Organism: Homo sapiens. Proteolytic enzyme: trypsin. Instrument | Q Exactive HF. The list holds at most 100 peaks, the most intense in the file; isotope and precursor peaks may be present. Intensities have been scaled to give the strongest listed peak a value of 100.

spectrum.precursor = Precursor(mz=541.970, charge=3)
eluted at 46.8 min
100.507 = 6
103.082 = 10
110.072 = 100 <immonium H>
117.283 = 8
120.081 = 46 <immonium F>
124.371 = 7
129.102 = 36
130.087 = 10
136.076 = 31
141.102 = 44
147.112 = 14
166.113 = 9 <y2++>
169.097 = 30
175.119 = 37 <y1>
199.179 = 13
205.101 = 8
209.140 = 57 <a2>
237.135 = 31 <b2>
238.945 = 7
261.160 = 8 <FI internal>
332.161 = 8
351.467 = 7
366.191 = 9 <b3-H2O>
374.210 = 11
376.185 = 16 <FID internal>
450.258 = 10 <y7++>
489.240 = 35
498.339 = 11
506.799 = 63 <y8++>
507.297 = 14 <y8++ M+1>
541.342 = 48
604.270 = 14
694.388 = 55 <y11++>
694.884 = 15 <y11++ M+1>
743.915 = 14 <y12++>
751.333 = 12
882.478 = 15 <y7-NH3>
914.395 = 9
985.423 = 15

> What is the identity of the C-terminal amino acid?
Arginine, written R.

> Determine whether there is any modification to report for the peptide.
No, nothing to report.

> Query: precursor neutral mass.
Neutral mass: 1622.888 Da; formula: (m/z − 1.00728) × 3.

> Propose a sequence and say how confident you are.
HVFIDLPTLQERR
How sure: firm

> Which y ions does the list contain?
y1, y2, y7, y8, y11 and y12.

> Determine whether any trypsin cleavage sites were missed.
Number missed: 1, directly after R12.

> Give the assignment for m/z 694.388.
m/z 694.388 is assigned as y11++, that is, the last 11 residues (FIDLPTLQERR), charge 2+.